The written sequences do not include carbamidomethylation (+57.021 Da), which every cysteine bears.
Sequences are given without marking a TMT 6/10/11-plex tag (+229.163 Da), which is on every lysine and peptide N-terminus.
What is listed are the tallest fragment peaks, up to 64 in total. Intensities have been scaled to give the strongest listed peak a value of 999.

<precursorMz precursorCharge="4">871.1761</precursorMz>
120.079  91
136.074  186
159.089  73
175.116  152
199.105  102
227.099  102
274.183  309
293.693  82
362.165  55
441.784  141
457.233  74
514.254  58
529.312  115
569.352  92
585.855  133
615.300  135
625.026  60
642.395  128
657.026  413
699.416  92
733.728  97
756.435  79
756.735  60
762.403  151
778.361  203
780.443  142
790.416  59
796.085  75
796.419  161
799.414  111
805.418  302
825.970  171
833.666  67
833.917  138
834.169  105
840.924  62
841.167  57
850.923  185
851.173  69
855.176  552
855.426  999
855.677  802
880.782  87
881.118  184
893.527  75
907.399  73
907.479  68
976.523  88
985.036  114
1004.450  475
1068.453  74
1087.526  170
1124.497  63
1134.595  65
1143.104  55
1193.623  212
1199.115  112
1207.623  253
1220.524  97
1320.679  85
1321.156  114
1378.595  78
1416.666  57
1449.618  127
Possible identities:
* LSRPNIFILNNRWDASASEPEYM(ox)EEVR - probable
Modifications: oxidation on M23 | Elemental formula: C150[13C]4H238N41[15N]O48S | Theoretical neutral mass: 3480.7299 Da | Precursor error: -15.7 ppm | Matched intensity: 75% | Source protein: Mitofusin-2 (Mfn2, Q80U63) | Taxon: Mus musculus | Precursor neutral mass: 3480.675 Da | Order not shown by the fragments: L1-R3, P4-F7, R12-D14, A15-S18, P20-E21, Y22-E25
Annotated peaks:
- 120.079: immonium F
- 136.074: immonium Y
- 159.089: immonium W
- 175.116: y1
- 274.183: y2
- 293.693: b3(2+)
- 514.254: y4-H2O
- 529.312: b7(2+)
- 569.352: b3-NH3
- 585.855: b8(2+)
- 615.300: y5-CH4SO
- 642.395: b9(2+)
- 657.026: b14(3+)
- 699.416: b10(2+)
- 756.435: b11(2+)
- 762.403: b18(3+)
- 778.361: y6-CH4SO
- 780.443: b5-NH3
- 805.418: b19(3+)
- 825.970: b12-NH3(2+)
- 855.176: precursor-CH4SO(4+)
- 855.426: precursor-CH4SO(4+) isotope
- 855.677: precursor-CH4SO(4+) 2nd isotope
- 880.782: b21(3+)
- 881.118: b21(3+) isotope
- 893.527: b6-NH3
- 907.399: y7-CH4SO
- 976.523: b14-NH3(2+)
- 985.036: b14(2+)
- 1004.450: y8-CH4SO
- 1068.453: y8
- 1134.595: b18-NH3(2+)
- 1143.104: b18(2+)
- 1199.115: b19-NH3(2+)
- 1207.623: b19(2+)
- 1220.524: y10-CH4SO
- 1320.679: b21(2+)
- 1378.595: y12-CH4SO
- 1449.618: y13-CH4SO

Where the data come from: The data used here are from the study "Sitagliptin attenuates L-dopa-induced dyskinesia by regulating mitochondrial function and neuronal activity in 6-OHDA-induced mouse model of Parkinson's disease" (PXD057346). Taxonomy: Mus musculus. Digestion protease: trypsin. Run on Orbitrap Exploris 240, fragmented with HCD.